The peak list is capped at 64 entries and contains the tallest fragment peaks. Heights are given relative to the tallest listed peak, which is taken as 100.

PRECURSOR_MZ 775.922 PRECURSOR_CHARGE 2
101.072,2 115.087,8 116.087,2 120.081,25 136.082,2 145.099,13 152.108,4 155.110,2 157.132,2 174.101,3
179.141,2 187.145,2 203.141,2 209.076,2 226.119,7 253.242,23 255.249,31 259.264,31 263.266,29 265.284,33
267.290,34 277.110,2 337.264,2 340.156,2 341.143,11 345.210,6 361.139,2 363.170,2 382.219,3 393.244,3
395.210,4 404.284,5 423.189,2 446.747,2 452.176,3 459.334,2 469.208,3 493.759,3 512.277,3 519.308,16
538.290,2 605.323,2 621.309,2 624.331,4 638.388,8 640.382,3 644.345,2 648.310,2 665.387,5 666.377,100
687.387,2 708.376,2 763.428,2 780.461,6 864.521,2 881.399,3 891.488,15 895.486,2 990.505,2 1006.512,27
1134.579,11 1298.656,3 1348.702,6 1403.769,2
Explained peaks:
* 101.072 = Q immonium
* 120.081 = F immonium
* 203.141 = y(2)
* 341.143 = int(PQD)
* 404.284 = b(1)
* 519.308 = b(2)
* 638.388 = a(3)
* 666.377 = b(3)
* 763.428 = b(4)
* 891.488 = b(5)
* 1006.512 = b(6)
* 1134.579 = b(7)
* 1348.702 = b(9)
Leading candidate: (tmtpro)-VDFPQDQLTAL
Assignment confidence: very high
Mods: a TMTpro tag on the N-terminus | Cleavages seen: 8 of 10 | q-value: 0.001 | Observed mass: 1549.829 Da | Termini: one end was not made by the enzyme | Order taken from the database: L8-T9, A10-L11

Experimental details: The sample comes from Cricetulus griseus. Cell pellets lysed in RIPA, reduced/alkylated, on-bead trypsin digestion (KingFisher), TMTpro 16plex labeling, mixed, high-pH reversed-phase fractionation; nanoLC on Aurora C18 column with timsTOF Pro in DDA-PASEF positive mode. Conditions of this sample: run type: fraction series; strain: CHO-K1 GS; material: cells; extract: tryptic peptides, high pH reversed-phase fraction; fraction: fraction 2. Peptides were generated by digestion with trypsin. MS instrument: timsTOF Pro.